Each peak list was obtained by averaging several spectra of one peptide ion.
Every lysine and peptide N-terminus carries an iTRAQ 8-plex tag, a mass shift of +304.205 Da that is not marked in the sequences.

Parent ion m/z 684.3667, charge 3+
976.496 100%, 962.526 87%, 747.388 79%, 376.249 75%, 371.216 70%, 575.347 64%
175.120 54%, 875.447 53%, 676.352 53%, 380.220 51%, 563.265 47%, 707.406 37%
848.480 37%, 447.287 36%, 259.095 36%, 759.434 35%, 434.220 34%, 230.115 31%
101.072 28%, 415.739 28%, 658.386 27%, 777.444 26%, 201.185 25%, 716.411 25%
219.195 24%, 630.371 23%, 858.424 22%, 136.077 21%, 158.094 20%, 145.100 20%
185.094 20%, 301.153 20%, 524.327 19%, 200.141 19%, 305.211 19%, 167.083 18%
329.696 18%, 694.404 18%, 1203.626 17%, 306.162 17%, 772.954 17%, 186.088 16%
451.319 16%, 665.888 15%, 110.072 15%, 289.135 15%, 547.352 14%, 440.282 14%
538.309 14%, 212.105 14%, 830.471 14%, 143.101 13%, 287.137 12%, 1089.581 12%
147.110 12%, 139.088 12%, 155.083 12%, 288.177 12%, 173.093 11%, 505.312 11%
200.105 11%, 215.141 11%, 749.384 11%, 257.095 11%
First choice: AAGATTANITQAIEQMR
Match probability: 99%
Residues the ladder does not order: G3-A4
Marked peaks:
976.496 100% (y8), 962.526 87% (b8), 747.388 79% (y6), 376.249 75% (b1), 371.216 70% (n/a), 575.347 64% (b4)
175.120 54% (y1), 875.447 53% (y7), 676.352 53% (y5), 380.220 51% (n/a), 563.265 47% (y4), 707.406 37% (n/a)
848.480 37% (b7), 447.287 36% (b2), 259.095 36% (n/a), 759.434 35% (b6-H2O), 434.220 34% (y3), 230.115 31% (TQ internal)
101.072 28% (imm(Q)), 415.739 28% (n/a), 658.386 27% (b5-H2O), 777.444 26% (b6), 201.185 25% (n/a), 716.411 25% (n/a)
219.195 24% (n/a), 630.371 23% (n/a), 858.424 22% (y7-NH3), 136.077 21% (n/a), 158.094 20% (y1-NH3), 145.100 20% (AT-CO internal)
185.094 20% (n/a), 301.153 20% (TQA internal), 524.327 19% (n/a), 200.141 19% (n/a), 305.211 19% (intact tag), 167.083 18% (n/a)
329.696 18% (n/a), 694.404 18% (n/a), 1203.626 17% (y10), 306.162 17% (y2), 772.954 17% (n/a), 186.088 16% (AN internal)
451.319 16% (n/a), 665.888 15% (n/a), 110.072 15% (n/a), 289.135 15% (y2-NH3), 547.352 14% (a4), 440.282 14% (n/a)
538.309 14% (n/a), 212.105 14% (TQ-H2O internal), 830.471 14% (b7-H2O), 143.101 13% (n/a), 287.137 12% (TAN internal), 1089.581 12% (y9)
147.110 12% (n/a), 139.088 12% (n/a), 155.083 12% (AT-H2O internal), 288.177 12% (n/a), 173.093 11% (AT internal), 505.312 11% (n/a)
200.105 11% (QA internal), 215.141 11% (IT internal), 749.384 11% (n/a), 257.095 11% (n/a)

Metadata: The sample is from Escherichia coli. Fragmentation method: HCD.